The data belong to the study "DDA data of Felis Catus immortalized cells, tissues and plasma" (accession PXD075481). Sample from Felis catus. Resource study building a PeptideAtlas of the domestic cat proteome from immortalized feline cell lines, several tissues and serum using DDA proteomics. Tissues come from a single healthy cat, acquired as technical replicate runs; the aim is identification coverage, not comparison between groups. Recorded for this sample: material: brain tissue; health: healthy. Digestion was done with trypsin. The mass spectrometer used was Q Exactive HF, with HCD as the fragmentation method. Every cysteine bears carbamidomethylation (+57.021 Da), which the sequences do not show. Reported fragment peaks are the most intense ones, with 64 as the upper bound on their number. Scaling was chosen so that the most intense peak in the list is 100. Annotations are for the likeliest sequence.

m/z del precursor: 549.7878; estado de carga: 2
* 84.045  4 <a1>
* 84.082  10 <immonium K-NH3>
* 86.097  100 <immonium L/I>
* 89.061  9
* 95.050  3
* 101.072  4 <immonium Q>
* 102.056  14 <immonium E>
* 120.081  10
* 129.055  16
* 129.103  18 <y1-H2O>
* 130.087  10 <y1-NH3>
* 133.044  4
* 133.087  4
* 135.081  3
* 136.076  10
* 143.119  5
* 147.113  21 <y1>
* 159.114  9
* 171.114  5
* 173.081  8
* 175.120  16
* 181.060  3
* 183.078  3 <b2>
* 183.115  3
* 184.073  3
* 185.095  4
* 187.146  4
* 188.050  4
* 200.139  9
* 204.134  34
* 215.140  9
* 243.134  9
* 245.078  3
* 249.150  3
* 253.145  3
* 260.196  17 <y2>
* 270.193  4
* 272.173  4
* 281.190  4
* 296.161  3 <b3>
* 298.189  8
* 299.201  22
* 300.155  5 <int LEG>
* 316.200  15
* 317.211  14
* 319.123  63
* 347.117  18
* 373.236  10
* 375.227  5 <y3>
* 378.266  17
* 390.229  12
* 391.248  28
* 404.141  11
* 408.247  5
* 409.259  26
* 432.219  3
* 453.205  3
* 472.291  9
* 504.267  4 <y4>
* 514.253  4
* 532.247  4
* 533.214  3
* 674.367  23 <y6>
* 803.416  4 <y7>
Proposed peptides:
- (pyro)-QALEGLEDLK (99%)
Modified residues: cyclisation to pyroglutamate on the N-terminus | Formula: C48H79N11O18 | Calculated monoisotopic mass: 1097.5605 Da | Precursor mass error: +0.5 ppm | Intensity explained: 34% | Bonds covered: 7 of 9 | Organism: Felis catus